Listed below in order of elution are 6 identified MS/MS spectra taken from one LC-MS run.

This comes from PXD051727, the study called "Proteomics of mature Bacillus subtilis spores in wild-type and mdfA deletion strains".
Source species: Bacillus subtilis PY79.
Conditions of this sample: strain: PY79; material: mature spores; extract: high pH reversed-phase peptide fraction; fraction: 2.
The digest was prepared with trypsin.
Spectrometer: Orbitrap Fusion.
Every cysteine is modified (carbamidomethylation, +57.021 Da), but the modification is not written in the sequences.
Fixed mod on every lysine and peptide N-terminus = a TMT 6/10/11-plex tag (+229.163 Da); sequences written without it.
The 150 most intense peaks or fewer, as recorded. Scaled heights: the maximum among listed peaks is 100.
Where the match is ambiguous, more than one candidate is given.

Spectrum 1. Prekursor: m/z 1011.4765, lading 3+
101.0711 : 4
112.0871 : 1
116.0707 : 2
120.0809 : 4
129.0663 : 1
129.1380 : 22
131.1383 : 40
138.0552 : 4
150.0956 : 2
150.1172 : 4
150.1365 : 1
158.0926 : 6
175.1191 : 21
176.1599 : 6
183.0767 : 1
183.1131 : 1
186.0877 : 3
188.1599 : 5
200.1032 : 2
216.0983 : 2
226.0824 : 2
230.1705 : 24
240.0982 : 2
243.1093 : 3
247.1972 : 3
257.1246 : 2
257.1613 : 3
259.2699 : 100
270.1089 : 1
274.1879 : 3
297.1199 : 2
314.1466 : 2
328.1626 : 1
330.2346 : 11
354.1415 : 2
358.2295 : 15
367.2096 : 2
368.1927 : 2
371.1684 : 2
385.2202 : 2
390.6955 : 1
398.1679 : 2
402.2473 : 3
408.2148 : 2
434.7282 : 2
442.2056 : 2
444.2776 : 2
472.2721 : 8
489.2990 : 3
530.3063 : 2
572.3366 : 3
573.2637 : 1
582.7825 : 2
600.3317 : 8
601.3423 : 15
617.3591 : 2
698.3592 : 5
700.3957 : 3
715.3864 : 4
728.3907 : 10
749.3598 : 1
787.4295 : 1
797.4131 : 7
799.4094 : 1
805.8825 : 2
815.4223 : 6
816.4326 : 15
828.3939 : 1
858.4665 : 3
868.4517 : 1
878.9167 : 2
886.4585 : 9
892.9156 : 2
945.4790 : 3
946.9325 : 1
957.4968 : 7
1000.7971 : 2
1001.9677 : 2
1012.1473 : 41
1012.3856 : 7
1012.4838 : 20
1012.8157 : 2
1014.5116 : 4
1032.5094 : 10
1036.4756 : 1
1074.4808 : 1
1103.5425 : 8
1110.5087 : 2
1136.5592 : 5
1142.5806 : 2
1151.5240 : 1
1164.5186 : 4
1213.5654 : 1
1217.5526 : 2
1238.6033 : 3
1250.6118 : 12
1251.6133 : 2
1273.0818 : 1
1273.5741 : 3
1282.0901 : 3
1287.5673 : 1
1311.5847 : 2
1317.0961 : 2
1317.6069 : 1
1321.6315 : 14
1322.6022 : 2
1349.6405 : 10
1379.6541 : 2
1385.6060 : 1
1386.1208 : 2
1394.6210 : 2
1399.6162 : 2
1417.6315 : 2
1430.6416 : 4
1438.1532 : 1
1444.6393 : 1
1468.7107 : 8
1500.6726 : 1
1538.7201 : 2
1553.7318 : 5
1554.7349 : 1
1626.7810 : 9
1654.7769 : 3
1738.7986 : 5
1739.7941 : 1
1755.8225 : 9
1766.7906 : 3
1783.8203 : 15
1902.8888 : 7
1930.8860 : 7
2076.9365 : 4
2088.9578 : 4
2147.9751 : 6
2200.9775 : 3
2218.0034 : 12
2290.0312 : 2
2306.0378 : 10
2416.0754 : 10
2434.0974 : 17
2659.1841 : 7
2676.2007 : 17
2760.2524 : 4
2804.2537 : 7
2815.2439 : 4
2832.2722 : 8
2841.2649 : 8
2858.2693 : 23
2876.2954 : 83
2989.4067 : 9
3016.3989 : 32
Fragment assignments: 175.12 is y1, 274.19 is y2, 402.25 is y3, 530.31 is y4, 601.34 is y5, 358.23 is b1, 472.27 is b2, 600.33 is b3, 728.39 is b4, 815.42 is b5, 886.46 is b6, 158.09 is y1-NH3, 257.16 is y2-NH3, 385.22 is y3-NH3, 698.36 is y6-H2O, 799.41 is y7-H2O, 797.41 is b5-H2O, 868.45 is b6-H2O, 330.23 is a1, 444.28 is a2, 572.34 is a3, 700.40 is a4, 787.43 is a5, 858.47 is a6, 101.07 is imm. Q, 112.09 is imm. R-NH3, 120.08 is imm. F, 230.17 is intact tag, 129.14 is reporter, 131.14 is reporter, 816.43 is b5 isotope
Proposed peptides:
1) QNQQSASGQGQYGTEFGSETDAQQVR picked at isotope +2 (0.90)
Modifications: only the fixed ones; Intensity explained: 26%; Neutral mass: 3031.408 Da (M+2 peak); Order not fixed by the main ion series: S7-D21

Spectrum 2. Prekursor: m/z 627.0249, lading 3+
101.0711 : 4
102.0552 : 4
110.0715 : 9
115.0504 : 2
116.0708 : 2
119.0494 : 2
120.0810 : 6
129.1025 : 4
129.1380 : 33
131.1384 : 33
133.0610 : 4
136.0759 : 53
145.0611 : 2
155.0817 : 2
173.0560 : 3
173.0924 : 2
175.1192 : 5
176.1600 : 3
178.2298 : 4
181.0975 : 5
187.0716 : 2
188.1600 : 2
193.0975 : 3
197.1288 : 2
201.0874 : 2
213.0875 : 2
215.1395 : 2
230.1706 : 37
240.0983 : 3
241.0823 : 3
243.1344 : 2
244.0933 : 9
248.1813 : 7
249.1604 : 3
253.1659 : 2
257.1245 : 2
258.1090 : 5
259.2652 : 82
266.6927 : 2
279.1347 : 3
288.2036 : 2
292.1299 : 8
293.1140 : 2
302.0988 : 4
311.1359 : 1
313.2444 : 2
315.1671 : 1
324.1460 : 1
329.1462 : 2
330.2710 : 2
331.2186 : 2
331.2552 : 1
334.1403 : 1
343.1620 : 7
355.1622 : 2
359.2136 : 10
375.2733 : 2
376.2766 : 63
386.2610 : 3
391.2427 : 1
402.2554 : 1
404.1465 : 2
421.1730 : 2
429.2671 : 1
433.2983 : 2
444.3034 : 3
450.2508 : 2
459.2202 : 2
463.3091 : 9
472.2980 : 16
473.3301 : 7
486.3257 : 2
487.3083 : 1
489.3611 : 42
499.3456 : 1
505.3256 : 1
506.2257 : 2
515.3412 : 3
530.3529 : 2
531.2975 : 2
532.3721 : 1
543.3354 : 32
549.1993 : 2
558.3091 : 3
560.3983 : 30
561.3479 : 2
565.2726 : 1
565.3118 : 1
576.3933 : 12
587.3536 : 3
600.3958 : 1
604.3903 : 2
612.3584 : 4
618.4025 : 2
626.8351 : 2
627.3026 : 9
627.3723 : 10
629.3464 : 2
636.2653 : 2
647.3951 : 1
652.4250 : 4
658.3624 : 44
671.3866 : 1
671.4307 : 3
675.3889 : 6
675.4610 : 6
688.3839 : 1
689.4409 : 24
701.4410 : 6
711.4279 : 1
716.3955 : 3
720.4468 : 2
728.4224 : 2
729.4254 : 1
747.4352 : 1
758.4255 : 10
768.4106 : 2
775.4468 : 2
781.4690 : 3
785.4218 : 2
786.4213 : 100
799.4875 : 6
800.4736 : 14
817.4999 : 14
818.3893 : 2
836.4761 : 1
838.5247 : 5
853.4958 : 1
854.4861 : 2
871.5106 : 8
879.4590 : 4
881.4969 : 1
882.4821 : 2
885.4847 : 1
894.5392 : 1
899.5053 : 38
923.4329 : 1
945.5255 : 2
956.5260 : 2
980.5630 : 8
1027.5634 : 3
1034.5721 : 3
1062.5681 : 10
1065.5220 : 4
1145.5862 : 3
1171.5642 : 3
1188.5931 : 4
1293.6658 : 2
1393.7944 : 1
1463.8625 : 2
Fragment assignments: 376.28 is y1, 489.36 is y2, 560.40 is y3, 689.44 is y4, 817.50 is y5, 980.56 is y6, 359.21 is b1, 472.30 is b2, 543.34 is b3, 658.36 is b4, 786.42 is b5, 899.51 is b6, 1062.57 is b7, 671.43 is y4-H2O, 799.49 is y5-H2O, 800.47 is y5-NH3, 768.41 is b5-H2O, 881.50 is b6-H2O, 882.48 is b6-NH3, 331.22 is a1, 444.30 is a2, 515.34 is a3, 758.43 is a5, 871.51 is a6, 1034.57 is a7, 173.09 is internal-EA-CO, 187.07 is internal-AN(deam), 201.09 is internal-EA, 240.10 is internal-QE-H2O, 244.09 is internal-N(deam)Q, 258.11 is internal-QE, 292.13 is internal-YQ, 311.14 is internal-QEA-H2O, 329.15 is internal-QEA, 421.17 is internal-YQE, 101.07 is imm. Q, 102.06 is imm. E, 136.08 is imm. Y, 230.17 is intact tag, 129.14 is reporter, 131.14 is reporter
Proposed peptides:
1) ELAN(deam)QIYQEALK (0.99)
Modifications: deamidation on N4; Precursor mass error: +1.3 ppm; Intensity explained: 64%; Neutral mass: 1878.053 Da; Order not fixed by the main ion series: none

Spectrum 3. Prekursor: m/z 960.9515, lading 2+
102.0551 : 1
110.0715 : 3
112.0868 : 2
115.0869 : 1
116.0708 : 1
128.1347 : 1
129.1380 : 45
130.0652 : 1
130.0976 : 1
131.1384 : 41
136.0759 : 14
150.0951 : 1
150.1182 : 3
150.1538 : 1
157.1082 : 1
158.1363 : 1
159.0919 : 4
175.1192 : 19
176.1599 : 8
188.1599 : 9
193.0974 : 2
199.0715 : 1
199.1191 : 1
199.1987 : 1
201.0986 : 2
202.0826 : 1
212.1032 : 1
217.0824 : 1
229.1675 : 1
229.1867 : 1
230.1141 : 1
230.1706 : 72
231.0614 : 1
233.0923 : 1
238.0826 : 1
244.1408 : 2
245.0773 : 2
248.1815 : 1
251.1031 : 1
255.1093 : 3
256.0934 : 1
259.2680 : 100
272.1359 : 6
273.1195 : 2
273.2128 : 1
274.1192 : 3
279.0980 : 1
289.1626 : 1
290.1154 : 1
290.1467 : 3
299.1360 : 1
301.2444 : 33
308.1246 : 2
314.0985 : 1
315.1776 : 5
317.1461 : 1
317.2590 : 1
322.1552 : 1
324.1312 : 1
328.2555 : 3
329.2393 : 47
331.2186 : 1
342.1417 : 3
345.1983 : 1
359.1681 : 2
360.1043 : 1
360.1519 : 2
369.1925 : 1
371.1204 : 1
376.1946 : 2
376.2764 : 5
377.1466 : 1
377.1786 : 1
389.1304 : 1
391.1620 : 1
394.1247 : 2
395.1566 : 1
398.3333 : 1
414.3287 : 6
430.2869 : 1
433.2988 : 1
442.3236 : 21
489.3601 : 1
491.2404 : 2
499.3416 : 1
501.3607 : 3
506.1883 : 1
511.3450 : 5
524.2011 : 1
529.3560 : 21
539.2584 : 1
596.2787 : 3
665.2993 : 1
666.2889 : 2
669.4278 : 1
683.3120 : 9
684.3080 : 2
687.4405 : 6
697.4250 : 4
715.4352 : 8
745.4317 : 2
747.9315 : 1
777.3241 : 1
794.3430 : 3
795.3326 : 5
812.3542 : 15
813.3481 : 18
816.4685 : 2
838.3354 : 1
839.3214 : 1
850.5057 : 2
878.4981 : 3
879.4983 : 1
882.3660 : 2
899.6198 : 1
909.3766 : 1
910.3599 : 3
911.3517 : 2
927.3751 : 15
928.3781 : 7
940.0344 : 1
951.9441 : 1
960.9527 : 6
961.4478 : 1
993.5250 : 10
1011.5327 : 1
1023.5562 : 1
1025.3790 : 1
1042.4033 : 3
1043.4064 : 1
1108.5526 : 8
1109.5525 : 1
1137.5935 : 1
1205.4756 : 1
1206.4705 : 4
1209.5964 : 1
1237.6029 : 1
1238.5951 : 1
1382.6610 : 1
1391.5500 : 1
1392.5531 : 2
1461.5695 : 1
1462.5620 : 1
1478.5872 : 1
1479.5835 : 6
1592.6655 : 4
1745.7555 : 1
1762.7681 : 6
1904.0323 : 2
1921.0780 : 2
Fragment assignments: 175.12 is y1, 289.16 is y2, 376.19 is y3, 539.26 is y4, 596.28 is y5, 683.31 is y6, 812.35 is y7, 927.38 is y8, 1042.40 is y9, 1205.48 is y10, 1391.55 is y11, 1478.59 is y12, 329.24 is b1, 442.32 is b2, 529.36 is b3, 715.44 is b4, 878.50 is b5, 993.53 is b6, 1108.55 is b7, 1237.60 is b8, 157.11 is y1-H2O, 272.14 is y2-NH3, 359.17 is y3-NH3, 665.30 is y6-H2O, 666.29 is y6-NH3, 794.34 is y7-H2O, 795.33 is y7-NH3, 909.38 is y8-H2O, 910.36 is y8-NH3, 1025.38 is y9-NH3, 1461.57 is y12-NH3, 511.35 is b3-H2O, 697.43 is b4-H2O, 301.24 is a1, 414.33 is a2, 501.36 is a3, 687.44 is a4, 850.51 is a5, 1209.60 is a8, 951.94 is prec-NH3++, 199.07 is internal-ES-H2O, 202.08 is internal-SN, 217.08 is internal-ES, 231.06 is internal-DN(deam), 233.09 is internal-YS-H2O, 245.08 is internal-N(deam)E, 251.10 is internal-YS, 274.12 is internal-SW, 279.10 is internal-YD, 290.12 is internal-SGY-H2O, 308.12 is internal-SGY, 360.10 is internal-DN(deam)E, 389.13 is internal-N(deam)ESG, 394.12 is internal-YDN(deam), 395.16 is internal-SGYS, 102.06 is imm. E, 112.09 is imm. R-NH3, 136.08 is imm. Y, 159.09 is imm. W, 230.17 is intact tag, 128.13 is reporter, 129.14 is reporter, 131.14 is reporter, 879.50 is b5 isotope, 928.38 is y8 isotope, 1043.41 is y9 isotope, 1109.55 is b7 isotope, 1206.47 is y10 isotope, 1392.55 is y11 isotope, 1462.56 is y12-NH3 isotope, 1479.58 is y12 isotope
Proposed peptides:
1) VISWYDN(deam)ESGYSNR picked at isotope +1 (0.90)
Modifications: deamidation on N7; Intensity explained: 66%; Neutral mass: 1919.888 Da (M+1 peak); Order not fixed by the main ion series: none

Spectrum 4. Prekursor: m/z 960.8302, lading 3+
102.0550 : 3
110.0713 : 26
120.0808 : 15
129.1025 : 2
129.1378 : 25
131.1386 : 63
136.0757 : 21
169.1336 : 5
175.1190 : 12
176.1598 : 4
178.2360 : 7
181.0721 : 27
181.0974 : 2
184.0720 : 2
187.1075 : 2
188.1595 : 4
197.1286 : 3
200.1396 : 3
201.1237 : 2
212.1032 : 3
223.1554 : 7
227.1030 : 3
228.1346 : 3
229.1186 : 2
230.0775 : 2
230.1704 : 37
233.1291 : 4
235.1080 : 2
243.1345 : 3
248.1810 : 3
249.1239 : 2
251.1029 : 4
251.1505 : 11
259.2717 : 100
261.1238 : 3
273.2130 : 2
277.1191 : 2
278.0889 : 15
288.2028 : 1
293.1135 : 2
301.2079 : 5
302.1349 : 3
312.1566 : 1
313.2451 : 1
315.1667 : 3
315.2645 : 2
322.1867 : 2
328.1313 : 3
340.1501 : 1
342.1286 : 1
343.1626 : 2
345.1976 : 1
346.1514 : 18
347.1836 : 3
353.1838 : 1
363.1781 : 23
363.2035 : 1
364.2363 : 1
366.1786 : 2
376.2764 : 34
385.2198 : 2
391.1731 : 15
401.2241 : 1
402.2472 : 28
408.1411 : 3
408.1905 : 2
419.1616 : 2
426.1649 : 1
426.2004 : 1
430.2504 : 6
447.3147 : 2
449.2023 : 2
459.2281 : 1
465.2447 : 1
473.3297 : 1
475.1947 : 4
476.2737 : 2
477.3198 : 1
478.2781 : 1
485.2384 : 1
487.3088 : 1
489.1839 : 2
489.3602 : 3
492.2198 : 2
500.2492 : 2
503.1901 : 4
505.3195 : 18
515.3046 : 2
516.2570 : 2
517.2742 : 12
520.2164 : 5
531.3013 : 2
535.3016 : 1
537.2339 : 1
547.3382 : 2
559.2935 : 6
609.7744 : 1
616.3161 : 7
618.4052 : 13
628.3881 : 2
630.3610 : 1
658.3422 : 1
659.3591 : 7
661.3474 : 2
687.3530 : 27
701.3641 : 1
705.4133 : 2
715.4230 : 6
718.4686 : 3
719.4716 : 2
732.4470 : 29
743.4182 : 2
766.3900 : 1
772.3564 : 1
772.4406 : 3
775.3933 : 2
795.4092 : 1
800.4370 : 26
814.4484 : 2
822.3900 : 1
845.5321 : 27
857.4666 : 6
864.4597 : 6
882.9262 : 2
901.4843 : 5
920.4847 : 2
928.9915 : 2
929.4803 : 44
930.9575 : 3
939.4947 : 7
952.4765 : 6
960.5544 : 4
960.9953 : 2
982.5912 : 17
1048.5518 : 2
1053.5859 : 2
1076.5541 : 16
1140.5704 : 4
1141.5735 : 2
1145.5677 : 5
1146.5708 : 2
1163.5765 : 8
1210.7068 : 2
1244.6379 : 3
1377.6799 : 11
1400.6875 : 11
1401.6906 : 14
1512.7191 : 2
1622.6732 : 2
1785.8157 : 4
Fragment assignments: 376.28 is y1, 505.32 is y2, 618.41 is y3, 732.45 is y4, 845.53 is y5, 982.59 is y6, 1210.71 is y8, 301.21 is b1, 430.25 is b2, 559.29 is b3, 616.32 is b4, 687.35 is b5, 800.44 is b6, 929.48 is b7, 1076.55 is b8, 1163.58 is b9, 1377.68 is b11, 487.31 is y2-H2O, 715.42 is y4-NH3, 1145.57 is b9-H2O, 1244.64 is b10-H2O, 273.21 is a1, 531.30 is a3, 659.36 is a5, 772.44 is a6, 901.48 is a7, 1048.55 is a8, 187.11 is internal-SV, 200.14 is internal-LN-CO, 201.12 is internal-DI-CO, 223.16 is internal-IH-CO, 228.13 is internal-LN, 229.12 is internal-DI, 235.11 is internal-FS, 243.13 is internal-LE, 249.12 is internal-EF-CO, 251.15 is internal-IH, 277.12 is internal-EF, 293.11 is internal-YE, 302.13 is internal-SVD, 364.24 is internal-IHL, 366.18 is internal-DIH, 408.14 is internal-DYE, 449.20 is internal-FSVD, 478.28 is internal-IHLN, 102.06 is imm. E, 110.07 is imm. H, 120.08 is imm. F, 136.08 is imm. Y, 230.17 is intact tag, 129.14 is reporter, 131.14 is reporter, 1146.57 is b9-H2O isotope
Proposed peptides:
1) AEEGALEFSVDYEDIHLNIEK picked at isotope +1 (0.99)
Modifications: only the fixed ones; Intensity explained: 55%; Neutral mass: 2879.469 Da (M+1 peak); Order not fixed by the main ion series: V10-D11, Y12-E13, D14-I15

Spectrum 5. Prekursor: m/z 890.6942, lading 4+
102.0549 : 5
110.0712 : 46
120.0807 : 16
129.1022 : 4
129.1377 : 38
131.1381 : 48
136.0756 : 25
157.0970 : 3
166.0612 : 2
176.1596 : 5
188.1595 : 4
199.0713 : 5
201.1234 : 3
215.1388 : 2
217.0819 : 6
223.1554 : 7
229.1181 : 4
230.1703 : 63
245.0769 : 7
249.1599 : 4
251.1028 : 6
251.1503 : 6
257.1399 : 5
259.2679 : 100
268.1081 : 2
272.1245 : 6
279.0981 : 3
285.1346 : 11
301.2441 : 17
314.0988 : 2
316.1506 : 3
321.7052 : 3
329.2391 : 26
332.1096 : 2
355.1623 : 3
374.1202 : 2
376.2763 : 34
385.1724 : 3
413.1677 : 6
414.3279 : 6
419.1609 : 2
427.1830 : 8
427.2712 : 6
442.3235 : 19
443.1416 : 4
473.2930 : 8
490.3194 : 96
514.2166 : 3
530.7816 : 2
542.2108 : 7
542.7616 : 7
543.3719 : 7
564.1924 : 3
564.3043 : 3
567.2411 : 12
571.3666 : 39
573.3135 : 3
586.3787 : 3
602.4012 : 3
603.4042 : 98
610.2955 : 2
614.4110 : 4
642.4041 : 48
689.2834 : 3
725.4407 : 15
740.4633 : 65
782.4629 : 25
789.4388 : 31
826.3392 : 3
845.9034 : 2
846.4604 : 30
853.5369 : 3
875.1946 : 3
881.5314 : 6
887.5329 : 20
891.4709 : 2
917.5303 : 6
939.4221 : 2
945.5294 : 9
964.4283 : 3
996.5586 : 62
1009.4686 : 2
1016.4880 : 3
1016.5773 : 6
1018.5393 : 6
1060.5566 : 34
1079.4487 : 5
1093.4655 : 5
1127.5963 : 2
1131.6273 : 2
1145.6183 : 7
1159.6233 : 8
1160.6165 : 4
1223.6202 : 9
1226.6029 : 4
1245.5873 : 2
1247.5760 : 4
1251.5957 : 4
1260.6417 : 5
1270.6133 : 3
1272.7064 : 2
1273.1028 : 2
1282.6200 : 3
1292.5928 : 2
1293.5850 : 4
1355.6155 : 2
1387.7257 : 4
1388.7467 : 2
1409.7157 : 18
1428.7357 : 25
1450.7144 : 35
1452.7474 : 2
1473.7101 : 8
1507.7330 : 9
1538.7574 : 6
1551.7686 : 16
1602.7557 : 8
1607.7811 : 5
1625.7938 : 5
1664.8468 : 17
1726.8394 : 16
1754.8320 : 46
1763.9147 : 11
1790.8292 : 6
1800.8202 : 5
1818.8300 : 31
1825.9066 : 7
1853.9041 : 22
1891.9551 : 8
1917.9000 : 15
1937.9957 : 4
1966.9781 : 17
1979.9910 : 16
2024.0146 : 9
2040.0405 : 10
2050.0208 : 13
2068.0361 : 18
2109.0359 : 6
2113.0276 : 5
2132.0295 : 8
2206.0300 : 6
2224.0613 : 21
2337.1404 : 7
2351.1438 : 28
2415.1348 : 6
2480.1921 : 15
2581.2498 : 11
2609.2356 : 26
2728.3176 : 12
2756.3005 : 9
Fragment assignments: 376.28 is y1, 490.32 is y2, 603.40 is y3, 740.46 is y4, 887.53 is y5, 1016.58 is y6, 1145.62 is y7, 573.31 is y7++, 1260.64 is y8, 1428.74 is y10, 2224.06 is y17, 2337.14 is y18, 329.24 is b1, 442.32 is b2, 571.37 is b3, 642.40 is b4, 789.44 is b5, 846.46 is b6, 945.53 is b7, 1060.56 is b8, 1223.62 is b9, 1473.71 is b11, 1602.76 is b12, 1818.83 is b14, 1917.90 is b15, 2132.03 is b17, 2415.13 is b20, 473.29 is y2-NH3, 586.38 is y3-NH3, 1127.60 is y7-H2O, 564.30 is y7-H2O++, 725.44 is b5-CH4SO, 782.46 is b6-CH4SO, 881.53 is b7-CH4SO, 996.56 is b8-CH4SO, 1159.62 is b9-CH4SO, 1272.71 is b10-CH4SO, 1409.72 is b11-CH4SO, 1538.76 is b12-CH4SO, 1625.79 is b13-CH4SO, 1754.83 is b14-CH4SO, 1800.82 is b14-H2O, 1853.90 is b15-CH4SO, 1966.98 is b16-CH4SO, 2068.04 is b17-CH4SO, 2351.14 is b20-CH4SO, 2480.19 is b21-CH4SO, 2609.24 is b22-CH4SO, 2756.30 is b23-CH4SO, 301.24 is a1, 414.33 is a2, 543.37 is a3, 614.41 is a4, 917.53 is a7, 1790.83 is a14, 129.10 is internal-GV-CO, 157.10 is internal-GV, 199.07 is internal-ES-H2O, 201.12 is internal-EV-CO, 215.14 is internal-LT, 217.08 is internal-ES, 223.16 is internal-HL-CO, 229.12 is internal-EV, 245.08 is internal-DE, 251.10 is internal-ID(na), 251.15 is internal-HL, 257.14 is internal-FH-CO, 272.12 is internal-GVD, 279.10 is internal-DY, 285.13 is internal-FH, 316.15 is internal-SEV, 374.12 is internal-DEE, 385.17 is internal-TPAD, 413.17 is internal-PADE, 419.16 is internal-M(ox)GVD, 542.21 is internal-PADEE, 689.28 is internal-PADEEF, 102.05 is imm. E, 110.07 is imm. H, 120.08 is imm. F, 136.08 is imm. Y, 230.17 is intact tag, 129.14 is reporter, 131.14 is reporter, 1160.62 is b9-CH4SO isotope
Proposed peptides:
1) VLEAM(ox)GVDYIDESEVLTPADEEFHLNK plus a sodium ion in place of a proton (+21.982 Da), site not determined (0.90)
Neutral mass: 3558.748 Da

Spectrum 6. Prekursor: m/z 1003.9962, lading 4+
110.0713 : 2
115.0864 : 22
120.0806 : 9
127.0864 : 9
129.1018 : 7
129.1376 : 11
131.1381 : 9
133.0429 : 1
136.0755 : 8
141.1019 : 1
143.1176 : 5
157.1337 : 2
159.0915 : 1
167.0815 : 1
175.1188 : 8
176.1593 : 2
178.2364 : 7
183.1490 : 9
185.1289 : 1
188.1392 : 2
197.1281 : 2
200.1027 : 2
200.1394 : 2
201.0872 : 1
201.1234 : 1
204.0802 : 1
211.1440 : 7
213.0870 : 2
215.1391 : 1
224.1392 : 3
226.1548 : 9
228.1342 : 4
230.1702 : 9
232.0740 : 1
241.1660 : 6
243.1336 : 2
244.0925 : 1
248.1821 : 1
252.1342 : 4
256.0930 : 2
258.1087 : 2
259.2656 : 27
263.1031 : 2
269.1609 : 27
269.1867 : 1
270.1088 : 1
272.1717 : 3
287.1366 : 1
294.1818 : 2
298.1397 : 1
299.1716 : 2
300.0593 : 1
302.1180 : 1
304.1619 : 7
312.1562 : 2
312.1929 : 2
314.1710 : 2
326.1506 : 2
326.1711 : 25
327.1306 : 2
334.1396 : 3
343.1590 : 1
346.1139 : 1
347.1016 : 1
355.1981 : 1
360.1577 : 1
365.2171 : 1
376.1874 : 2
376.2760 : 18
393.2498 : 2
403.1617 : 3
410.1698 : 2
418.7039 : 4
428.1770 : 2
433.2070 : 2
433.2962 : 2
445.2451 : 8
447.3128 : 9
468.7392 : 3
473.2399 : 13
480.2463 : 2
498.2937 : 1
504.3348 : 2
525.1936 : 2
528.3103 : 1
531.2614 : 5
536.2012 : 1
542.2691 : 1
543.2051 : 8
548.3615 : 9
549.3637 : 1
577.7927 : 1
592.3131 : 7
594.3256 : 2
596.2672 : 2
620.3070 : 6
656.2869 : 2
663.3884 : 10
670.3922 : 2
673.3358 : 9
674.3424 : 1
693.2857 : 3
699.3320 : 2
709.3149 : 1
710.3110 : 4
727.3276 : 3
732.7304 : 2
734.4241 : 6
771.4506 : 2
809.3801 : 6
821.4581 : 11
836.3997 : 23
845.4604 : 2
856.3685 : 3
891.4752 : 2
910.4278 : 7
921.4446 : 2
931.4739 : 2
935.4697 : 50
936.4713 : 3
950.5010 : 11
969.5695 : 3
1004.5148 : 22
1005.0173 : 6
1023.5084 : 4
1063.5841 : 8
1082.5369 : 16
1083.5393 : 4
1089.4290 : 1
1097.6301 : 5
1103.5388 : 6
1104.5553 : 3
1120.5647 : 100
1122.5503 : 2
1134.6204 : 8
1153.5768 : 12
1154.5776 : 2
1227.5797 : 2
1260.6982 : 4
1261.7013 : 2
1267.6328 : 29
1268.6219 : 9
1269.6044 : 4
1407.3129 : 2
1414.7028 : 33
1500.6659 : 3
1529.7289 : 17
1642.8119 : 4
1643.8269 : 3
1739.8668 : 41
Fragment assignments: 376.28 is y1, 447.31 is y2, 548.36 is y3, 663.39 is y4, 734.42 is y5, 821.46 is y6, 950.50 is y7, 1063.58 is y8, 1134.62 is y9, 673.34 is b4, 836.40 is b5, 935.47 is b6, 1082.54 is b7, 1153.58 is b8, 299.17 is internal-AIN, 314.17 is internal-LAE, 334.14 is internal-FAD, 347.10 is internal-ADC, 428.18 is internal-PDSQ, 433.21 is internal-VFAD, 543.21 is internal-PDSQD, 656.29 is internal-PDSQDL, 120.08 is imm. F, 133.04 is imm. C(cam), 136.08 is imm. Y, 230.17 is intact tag, 129.14 is reporter, 131.14 is reporter, 549.36 is y3 isotope, 674.34 is b4 isotope, 936.47 is b6 isotope, 1083.54 is b7 isotope, 1154.58 is b8 isotope
Proposed peptides:
1) GEEQYVFADCAINIAPDSQDLAEIAIESAN(deam)TAK (0.90)
Modifications: deamidation on N30; Precursor mass error: -2.7 ppm; Intensity explained: 30%; Neutral mass: 4011.956 Da; Order not fixed by the main ion series: G1-Q4, D9-I24